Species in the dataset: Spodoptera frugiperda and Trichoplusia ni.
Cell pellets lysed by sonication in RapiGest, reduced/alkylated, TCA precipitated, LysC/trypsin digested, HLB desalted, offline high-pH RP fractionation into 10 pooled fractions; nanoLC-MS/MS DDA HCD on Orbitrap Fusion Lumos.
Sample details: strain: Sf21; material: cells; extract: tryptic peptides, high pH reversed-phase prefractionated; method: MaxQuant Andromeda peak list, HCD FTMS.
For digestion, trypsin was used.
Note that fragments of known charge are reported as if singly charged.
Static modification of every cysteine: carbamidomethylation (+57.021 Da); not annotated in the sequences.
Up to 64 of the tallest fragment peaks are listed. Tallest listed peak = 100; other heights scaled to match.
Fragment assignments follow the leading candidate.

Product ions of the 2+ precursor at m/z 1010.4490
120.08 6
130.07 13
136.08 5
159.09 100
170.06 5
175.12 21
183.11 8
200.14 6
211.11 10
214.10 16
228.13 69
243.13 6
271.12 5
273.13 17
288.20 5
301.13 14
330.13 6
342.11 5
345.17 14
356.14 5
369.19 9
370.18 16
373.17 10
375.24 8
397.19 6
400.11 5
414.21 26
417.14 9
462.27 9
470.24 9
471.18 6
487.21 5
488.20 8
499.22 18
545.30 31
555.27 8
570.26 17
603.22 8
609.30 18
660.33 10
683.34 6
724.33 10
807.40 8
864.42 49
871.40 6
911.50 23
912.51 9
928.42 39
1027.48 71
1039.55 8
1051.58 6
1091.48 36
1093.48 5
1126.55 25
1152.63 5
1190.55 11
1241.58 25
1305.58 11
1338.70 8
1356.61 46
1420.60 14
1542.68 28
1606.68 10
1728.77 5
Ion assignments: 120.08 is imm F | 136.08 is imm Y | 159.09 is imm W | 175.12 is y1 | 200.14 is a2 | 211.11 is b2-NH3 | 228.13 is b2 | 273.13 is internal-NW-CO | 288.20 is y2 | 301.13 is internal-NW | 330.13 is internal-DDV | 345.17 is internal-WW-CO | 373.17 is internal-WW | 375.24 is y3 | 397.19 is b3-NH3 | 414.21 is b3 | 417.14 is internal-WDD | 462.27 is y4 | 487.21 is internal-NWW | 545.30 is y5-CH4SO | 603.22 is internal-WWDD | 609.30 is y5 | 660.33 is y6-CH4SO | 724.33 is y6 | 807.40 is y7-CH4SO | 864.42 is y8-CH4SO | 871.40 is y7 | 928.42 is y8 | 1027.48 is y9-CH4SO | 1091.48 is y9 | 1126.55 is y10-CH4SO | 1190.55 is y10 | 1241.58 is y11-CH4SO | 1305.58 is y11 | 1356.61 is y12-CH4SO | 1420.60 is y12 | 1542.68 is y13-CH4SO | 1606.68 is y13 | 1728.77 is y14-CH4SO
Top candidate: INWWDDVYGFDM(ox)SSIR
Chance of being right: 0.99
Mods: oxidation on M12; Theoretical neutral mass: 2018.8833 Da; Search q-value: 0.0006; Precursor neutral mass: 2018.883 Da; Order not fixed by the main ion series: I1-N2